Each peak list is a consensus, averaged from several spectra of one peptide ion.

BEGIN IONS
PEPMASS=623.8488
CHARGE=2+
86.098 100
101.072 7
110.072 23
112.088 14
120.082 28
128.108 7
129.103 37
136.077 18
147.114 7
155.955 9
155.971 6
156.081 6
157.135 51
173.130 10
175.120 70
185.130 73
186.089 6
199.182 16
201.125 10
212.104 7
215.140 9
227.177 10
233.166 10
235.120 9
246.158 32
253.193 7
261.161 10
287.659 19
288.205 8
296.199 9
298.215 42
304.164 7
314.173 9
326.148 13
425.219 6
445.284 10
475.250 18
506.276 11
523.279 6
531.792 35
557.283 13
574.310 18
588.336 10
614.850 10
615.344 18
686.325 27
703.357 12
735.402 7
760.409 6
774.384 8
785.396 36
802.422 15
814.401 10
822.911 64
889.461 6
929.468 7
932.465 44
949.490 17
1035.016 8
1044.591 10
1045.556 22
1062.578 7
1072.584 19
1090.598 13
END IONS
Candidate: ALLFVENRER (prob. 99%)
Backbone bonds with an ion: 8 of 9
From protein: ATP-dependent RNA helicase DeaD (deaD, P0A9P6)
Order taken from the database: N7-R8
Explained peaks: 86.098 -> L/I immonium; 112.088 -> R-NH3 immonium; 120.082 -> F immonium; 157.135 -> a_2; 175.120 -> y_1; 185.130 -> b_2; 199.182 -> int(LL-CO); 227.177 -> int(LL); 233.166 -> int(LF-CO); 261.161 -> int(LF); 298.215 -> b_3; 304.164 -> y_2; 445.284 -> b_4; 475.250 -> y_7++; 523.279 -> y_8-NH3++; 531.792 -> y_8++; 557.283 -> y_4-NH3; 574.310 -> y_4; 588.336 -> y_9++; 614.850 -> p-H2O++; 615.344 -> p-NH3++; 686.325 -> y_5-NH3; 703.357 -> y_5; 785.396 -> y_6-NH3; 802.422 -> y_6; 932.465 -> y_7-NH3; 949.490 -> y_7; 1044.591 -> a_9; 1045.556 -> y_8-NH3; 1062.578 -> y_8; 1072.584 -> b_9

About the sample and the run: Organism(s): Escherichia coli. Ion dissociation was performed by HCD.